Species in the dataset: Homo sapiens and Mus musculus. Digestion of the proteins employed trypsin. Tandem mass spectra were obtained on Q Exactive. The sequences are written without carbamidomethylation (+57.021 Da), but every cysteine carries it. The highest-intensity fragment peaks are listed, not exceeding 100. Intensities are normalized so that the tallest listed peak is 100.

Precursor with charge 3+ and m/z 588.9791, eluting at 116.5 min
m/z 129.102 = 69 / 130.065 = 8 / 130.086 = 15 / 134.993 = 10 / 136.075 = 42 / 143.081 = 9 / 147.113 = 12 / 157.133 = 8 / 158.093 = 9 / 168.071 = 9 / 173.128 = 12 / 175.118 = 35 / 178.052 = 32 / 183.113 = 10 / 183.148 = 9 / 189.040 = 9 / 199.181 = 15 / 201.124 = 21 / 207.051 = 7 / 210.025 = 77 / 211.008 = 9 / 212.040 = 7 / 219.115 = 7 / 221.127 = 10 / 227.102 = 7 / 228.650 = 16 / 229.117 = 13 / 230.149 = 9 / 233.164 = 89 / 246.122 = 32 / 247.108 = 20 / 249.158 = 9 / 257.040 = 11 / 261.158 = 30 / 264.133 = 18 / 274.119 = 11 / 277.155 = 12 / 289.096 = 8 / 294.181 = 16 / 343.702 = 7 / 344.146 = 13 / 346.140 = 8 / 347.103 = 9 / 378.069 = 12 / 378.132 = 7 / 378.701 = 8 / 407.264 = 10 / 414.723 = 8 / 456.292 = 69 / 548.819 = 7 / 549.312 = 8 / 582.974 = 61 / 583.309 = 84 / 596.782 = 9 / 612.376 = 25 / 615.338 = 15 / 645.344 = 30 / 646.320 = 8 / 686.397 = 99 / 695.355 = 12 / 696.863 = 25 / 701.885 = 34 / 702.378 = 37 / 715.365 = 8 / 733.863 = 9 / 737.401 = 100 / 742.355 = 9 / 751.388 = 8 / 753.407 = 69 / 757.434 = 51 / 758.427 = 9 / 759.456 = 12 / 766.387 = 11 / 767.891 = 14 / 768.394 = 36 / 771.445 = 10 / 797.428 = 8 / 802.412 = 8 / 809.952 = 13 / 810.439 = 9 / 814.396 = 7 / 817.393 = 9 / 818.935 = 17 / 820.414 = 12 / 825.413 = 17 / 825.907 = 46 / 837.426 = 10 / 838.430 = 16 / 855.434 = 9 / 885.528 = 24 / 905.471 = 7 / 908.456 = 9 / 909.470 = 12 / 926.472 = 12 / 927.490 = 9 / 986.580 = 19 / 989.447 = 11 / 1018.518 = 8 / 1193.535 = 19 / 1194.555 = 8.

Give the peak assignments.
| m/z | ion |
|---|---|
| 175.118 | y1 |
| 456.292 | y4 |
| 228.650 | y4(2+) |
| 612.376 | y6 |
| 759.456 | y7 |
| 645.344 | y11(2+) |
| 701.885 | y12(2+) |
| 737.401 | y13(2+) |
| 818.935 | y14(2+) |
| 158.093 | y1-NH3 |
| 274.119 | b2-H2O |
| 346.140 | b3-NH3 |
| 989.447 | b8-NH3 |
| 1193.535 | b10-NH3 |
| 596.782 | b10-H2O(2+) |
| 646.320 | b11-H2O(2+) |
| 751.388 | b13-H2O(2+) |
| 264.133 | a2 |
| 582.974 | precursor-H2O(3+) |
| 583.309 | precursor-NH3(3+) |
| 136.075 | immonium Y |

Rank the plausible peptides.
1. QYALDRMQFGVPLAR (99%)
Probable co-eluting peptide: FLLYDQTKAPPFVAR [z=3] - b2 261.158, y6 686.397, y7 757.434, y8 885.528, y9 986.580